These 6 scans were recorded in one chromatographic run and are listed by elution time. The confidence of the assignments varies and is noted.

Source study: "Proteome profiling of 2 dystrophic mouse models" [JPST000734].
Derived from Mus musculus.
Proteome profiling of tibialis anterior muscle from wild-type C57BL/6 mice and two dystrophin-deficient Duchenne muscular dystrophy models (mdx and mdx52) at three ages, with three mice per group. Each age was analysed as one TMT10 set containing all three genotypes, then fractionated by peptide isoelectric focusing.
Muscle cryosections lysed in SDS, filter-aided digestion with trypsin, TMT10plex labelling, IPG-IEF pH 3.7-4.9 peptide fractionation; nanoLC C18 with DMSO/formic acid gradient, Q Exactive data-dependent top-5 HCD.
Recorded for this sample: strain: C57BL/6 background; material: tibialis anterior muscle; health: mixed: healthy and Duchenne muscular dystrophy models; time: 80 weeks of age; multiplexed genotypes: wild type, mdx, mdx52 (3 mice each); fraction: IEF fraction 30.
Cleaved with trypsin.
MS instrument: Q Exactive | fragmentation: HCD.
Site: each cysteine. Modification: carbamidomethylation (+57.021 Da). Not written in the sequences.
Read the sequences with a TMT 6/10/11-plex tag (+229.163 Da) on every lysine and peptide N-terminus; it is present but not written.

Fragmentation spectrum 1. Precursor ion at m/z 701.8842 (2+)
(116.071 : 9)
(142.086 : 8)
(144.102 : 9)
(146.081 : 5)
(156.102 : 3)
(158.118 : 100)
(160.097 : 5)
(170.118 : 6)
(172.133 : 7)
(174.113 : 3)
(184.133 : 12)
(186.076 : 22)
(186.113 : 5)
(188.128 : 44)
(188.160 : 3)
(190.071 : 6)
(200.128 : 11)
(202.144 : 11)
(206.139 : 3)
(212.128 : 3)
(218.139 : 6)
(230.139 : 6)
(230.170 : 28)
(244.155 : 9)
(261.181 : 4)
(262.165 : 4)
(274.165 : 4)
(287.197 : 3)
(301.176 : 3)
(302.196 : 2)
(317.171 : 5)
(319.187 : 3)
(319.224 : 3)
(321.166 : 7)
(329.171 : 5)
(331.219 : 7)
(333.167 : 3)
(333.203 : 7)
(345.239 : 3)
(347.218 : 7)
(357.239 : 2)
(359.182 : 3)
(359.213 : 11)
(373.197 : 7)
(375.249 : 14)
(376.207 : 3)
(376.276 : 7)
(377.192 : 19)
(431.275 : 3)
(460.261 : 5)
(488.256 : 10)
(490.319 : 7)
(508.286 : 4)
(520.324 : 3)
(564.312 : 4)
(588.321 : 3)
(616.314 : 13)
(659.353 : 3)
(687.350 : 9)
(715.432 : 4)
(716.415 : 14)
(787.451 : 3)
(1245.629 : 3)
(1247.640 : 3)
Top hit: EEQAPQ(deam)NK
Probability: 98%
Alternative assignments: n/a
Peak identities: 230.170 tag ion, 716.415 y4, 616.314 b3, 359.213 b1, 488.256 b2, 687.350 b4, 331.219 a1, 490.319 y2, 376.276 y1, 460.261 a2, 659.353 a4, 787.451 y5, 588.321 a3

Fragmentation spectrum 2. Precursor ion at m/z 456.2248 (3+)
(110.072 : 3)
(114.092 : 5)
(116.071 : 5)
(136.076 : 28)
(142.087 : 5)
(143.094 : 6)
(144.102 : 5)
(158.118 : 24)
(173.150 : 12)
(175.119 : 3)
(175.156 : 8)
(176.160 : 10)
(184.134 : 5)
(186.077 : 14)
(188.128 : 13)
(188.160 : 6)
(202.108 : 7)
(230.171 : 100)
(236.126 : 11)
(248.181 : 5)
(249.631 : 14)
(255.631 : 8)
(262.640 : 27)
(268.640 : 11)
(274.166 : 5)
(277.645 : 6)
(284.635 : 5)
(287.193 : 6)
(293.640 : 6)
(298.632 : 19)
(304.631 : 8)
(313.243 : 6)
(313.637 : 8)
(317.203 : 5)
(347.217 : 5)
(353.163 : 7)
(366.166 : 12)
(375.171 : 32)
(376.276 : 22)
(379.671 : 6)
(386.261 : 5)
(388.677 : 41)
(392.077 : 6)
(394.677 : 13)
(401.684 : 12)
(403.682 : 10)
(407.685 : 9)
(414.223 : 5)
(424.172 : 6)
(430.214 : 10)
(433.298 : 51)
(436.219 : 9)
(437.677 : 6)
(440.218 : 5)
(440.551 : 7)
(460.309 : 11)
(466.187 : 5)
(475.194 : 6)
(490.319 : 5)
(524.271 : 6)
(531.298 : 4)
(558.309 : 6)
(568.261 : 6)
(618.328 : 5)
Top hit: SVSDYDGK with a calcium ion in place of two protons (+37.947 Da) (unlocalised)
Probability: 90%
Alternative assignments: n/a
Peak identities: 230.171 tag ion, 433.298 y2, 375.171 y4(2+), 136.076 imm. Y, 376.276 y1, 366.166 y4-18(2+), 424.172 y5-17(2+), 293.640 y3(2+), 568.261 y3-18, 618.328 b4, 317.203 b1, 284.635 y3-18(2+)

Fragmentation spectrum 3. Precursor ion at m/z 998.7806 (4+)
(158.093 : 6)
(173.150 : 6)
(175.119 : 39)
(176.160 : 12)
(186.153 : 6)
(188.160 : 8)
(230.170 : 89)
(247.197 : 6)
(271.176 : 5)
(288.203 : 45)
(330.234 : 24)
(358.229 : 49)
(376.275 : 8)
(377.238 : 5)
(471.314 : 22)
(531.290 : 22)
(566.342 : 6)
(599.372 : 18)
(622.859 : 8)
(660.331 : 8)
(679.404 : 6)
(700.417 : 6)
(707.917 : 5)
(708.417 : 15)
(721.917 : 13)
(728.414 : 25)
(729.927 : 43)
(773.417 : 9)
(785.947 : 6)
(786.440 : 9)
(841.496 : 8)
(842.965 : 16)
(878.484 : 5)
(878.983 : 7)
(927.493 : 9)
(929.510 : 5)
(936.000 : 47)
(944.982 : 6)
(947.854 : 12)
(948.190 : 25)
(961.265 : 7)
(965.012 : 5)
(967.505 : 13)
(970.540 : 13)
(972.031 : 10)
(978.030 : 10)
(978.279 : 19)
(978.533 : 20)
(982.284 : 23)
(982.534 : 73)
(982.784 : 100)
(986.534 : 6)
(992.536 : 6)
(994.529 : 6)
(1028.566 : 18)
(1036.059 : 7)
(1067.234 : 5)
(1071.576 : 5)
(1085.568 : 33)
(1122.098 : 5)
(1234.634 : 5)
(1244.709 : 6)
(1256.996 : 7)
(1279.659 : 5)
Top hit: QLQELEDKQNADISAM(ox)Q(deam)DTINKLENELR as its M+1 isotope
Probability: 55%
Alternative assignments: QLQELEDKQNADISAM(ox)QDTINKLENELR as its M+2 isotope (prob. 35%)
Peak identities (best match): 982.784 p-64(4+) iso1, 230.170 tag ion, 982.534 p-64(4+), 358.229 b1, 936.000 b12(2+), 288.203 y2, 729.927 y10(2+), 175.119 y1, 1085.568 b7, 728.414 b4, 330.234 a1, 531.290 y4, 471.314 b2, 599.372 b3, 842.965 b10(2+), 970.540 b6, 721.917 b8(2+), 927.493 b12-17(2+), 773.417 y6, 841.496 b5, 622.859 y8(2+), 660.331 y5, 878.983 b11(2+) iso1, 1036.059 b14(2+), 158.093 y1-17, 1244.709 y8, 992.536 b13(2+), 679.404 y9(2+), 700.417 a4, 785.947 b9(2+), 271.176 y2-17, 1071.576 b15(2+), 878.484 b11(2+)

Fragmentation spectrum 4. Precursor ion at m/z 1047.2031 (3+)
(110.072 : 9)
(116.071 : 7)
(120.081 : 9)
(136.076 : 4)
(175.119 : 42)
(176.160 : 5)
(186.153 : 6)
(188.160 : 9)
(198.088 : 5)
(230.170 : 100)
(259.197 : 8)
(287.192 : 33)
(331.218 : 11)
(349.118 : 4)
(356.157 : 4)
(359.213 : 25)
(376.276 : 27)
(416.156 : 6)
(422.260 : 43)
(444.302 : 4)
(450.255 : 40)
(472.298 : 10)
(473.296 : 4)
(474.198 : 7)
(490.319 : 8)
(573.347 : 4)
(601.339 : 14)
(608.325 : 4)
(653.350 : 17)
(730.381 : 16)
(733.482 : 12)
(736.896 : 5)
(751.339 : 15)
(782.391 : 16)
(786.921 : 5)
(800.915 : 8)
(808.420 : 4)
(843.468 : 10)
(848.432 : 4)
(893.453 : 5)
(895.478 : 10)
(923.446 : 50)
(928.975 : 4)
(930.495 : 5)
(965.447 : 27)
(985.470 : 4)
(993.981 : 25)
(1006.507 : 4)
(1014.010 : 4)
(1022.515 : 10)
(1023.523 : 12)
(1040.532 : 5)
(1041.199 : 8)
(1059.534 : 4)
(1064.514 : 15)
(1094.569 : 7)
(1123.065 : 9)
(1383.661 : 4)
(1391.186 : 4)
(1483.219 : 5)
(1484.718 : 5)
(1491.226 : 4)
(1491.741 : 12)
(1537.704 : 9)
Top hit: ELEEISERLEEASGATSAQIEM(ox)NK as its M+1 isotope
Probability: 90%
Alternative assignments: n/a
Peak identities: 230.170 tag ion, 376.276 y1, 359.213 b1, 730.381 b4, 601.339 b3, 331.218 a1, 472.298 b2, 843.468 b5, 1041.199 p-17(3+), 490.319 y2, 1040.532 y17(2+), 930.495 b6, 1059.534 b7, 608.325 b8(2+), 444.302 a2, 573.347 a3, 473.296 y2-17

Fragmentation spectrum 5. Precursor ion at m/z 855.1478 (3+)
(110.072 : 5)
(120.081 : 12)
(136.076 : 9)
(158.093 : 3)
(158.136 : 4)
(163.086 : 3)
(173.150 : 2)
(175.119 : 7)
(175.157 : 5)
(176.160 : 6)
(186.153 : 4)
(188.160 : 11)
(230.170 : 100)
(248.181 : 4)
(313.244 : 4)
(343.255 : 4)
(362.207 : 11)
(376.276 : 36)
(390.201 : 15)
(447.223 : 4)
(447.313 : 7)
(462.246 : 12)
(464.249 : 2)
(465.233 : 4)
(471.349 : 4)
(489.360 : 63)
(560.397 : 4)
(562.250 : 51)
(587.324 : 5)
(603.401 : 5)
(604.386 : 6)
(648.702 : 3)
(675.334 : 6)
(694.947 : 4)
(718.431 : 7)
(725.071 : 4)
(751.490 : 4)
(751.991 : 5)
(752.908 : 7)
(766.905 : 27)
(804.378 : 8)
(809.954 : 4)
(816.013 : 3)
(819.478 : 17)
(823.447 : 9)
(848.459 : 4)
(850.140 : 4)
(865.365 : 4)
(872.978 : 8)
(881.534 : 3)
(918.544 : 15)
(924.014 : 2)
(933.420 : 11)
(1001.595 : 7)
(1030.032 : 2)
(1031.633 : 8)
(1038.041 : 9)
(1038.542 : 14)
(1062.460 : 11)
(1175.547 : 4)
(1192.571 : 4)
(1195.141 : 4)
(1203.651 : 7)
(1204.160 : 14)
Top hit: CGDLEEELKIVTNN(deam)LK
Probability: 95%
Alternative assignments: n/a
Peak identities: 230.170 tag ion, 489.360 y2, 562.250 b3, 376.276 y1, 766.905 b9(2+), 819.478 y5, 390.201 b1, 918.544 y6, 1038.542 b14(2+) iso1, 933.420 b6, 362.207 a1, 1062.460 b7, 1038.041 b14(2+), 823.447 b10(2+), 804.378 b5, 1031.633 y7, 872.978 b11(2+), 718.431 y4, 1001.595 y13(2+), 604.386 y3, 675.334 b4, 751.991 y9(2+) iso1, 471.349 y2-18, 694.947 y8(2+), 1175.547 b8, 751.490 y9(2+), 447.223 b2, 816.013 y10(2+)

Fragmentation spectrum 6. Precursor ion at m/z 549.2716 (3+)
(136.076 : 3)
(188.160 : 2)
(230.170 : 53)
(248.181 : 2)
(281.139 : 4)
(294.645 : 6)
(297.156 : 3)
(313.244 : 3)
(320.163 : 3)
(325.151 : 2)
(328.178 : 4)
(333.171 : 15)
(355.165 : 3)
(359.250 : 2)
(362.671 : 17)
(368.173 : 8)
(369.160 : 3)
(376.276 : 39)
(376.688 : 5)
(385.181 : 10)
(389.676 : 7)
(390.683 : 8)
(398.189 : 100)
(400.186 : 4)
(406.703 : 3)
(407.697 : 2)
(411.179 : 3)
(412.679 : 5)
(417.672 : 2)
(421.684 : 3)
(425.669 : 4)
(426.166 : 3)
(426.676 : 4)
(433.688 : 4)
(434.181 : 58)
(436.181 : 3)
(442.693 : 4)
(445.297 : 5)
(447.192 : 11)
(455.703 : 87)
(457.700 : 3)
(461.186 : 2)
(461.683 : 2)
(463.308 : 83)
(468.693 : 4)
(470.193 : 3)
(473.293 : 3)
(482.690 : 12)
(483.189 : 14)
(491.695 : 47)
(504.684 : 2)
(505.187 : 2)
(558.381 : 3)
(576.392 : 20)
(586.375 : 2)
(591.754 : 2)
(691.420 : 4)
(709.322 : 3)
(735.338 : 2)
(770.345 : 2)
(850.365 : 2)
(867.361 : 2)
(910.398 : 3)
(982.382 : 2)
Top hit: no peptide assigned